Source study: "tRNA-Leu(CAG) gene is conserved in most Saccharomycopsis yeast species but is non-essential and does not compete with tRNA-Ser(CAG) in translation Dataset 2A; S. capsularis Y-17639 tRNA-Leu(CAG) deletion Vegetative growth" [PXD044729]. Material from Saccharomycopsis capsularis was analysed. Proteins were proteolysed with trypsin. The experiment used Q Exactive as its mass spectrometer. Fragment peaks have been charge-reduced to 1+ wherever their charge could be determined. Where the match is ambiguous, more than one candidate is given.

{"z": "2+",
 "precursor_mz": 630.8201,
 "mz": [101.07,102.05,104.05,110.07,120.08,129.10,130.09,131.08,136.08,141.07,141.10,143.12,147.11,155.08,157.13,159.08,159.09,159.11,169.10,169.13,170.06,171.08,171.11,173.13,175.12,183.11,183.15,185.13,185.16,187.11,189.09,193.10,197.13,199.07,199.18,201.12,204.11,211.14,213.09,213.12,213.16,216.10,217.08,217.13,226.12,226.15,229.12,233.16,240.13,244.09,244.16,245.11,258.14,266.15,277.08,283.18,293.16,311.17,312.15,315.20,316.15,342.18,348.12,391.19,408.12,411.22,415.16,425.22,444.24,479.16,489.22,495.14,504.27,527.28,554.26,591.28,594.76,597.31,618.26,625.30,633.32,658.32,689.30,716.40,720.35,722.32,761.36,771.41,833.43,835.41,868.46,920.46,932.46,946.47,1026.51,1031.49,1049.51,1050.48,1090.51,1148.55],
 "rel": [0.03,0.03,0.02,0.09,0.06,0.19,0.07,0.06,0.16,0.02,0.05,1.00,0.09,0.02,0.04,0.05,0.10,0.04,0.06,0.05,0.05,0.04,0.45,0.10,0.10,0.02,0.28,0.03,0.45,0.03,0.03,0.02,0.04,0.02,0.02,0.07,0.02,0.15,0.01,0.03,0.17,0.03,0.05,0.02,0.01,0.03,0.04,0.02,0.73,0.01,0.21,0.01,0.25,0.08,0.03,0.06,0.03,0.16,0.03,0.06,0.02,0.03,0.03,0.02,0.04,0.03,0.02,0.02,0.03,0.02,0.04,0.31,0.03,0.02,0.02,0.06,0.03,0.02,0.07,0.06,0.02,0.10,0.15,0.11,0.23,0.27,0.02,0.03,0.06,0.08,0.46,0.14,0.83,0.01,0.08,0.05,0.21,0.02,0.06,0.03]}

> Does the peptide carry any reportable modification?
Yes, oxidation on M8.

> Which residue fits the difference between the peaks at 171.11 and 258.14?
The separation is 87.03, consistent with serine (S) at residue mass 87.03.

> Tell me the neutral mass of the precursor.
1259.626 Da, obtained as 2 × (m/z − 1.00728).

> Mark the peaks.
147.11 is y1; 244.16 is y2; 315.20 is y3; 444.24 is y4; 591.28 is y5; 722.32 is y6; 835.41 is y7; 932.46 is y8; 1090.51 is y10; 171.11 is b2; 258.14 is b3; 129.10 is y1-H2O; 130.09 is y1-NH3; 226.15 is y2-H2O; 527.28 is y5-CH4SO; 658.32 is y6-CH4SO; 771.41 is y7-CH4SO; 868.46 is y8-CH4SO; 240.13 is b3-H2O; 311.17 is b4-H2O; 143.12 is a2; 131.08 is internal-SA-CO; 141.07 is internal-SA-H2O; 141.10 is internal-AP-CO; 159.08 is internal-SA; 169.10 is internal-AP; 173.13 is internal-IS-CO; 183.11 is internal-IS-H2O; 183.15 is internal-PI-CO; 201.12 is internal-IS; 211.14 is internal-PI; 277.08 is internal-M(ox)E; 342.18 is internal-PIM; 348.12 is internal-M(ox)EA; 408.12 is internal-MM(ox)E; 489.22 is internal-PIMM(ox); 689.30 is internal-PIMM(ox)EA; 102.05 is imm(E); 104.05 is imm(M)

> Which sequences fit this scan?
GISAPIMM(ox)EAPK (prob. 98%)

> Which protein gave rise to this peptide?
Mitochondrial 2-oxodicarboxylate carrier (DASC09_023970, A0AAV5QKD2, Saccharomycopsis crataegensis), residues 74 to 85.

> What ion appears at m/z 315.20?
m/z 315.20 = y3; the last 3 residues (APK), charge 1+.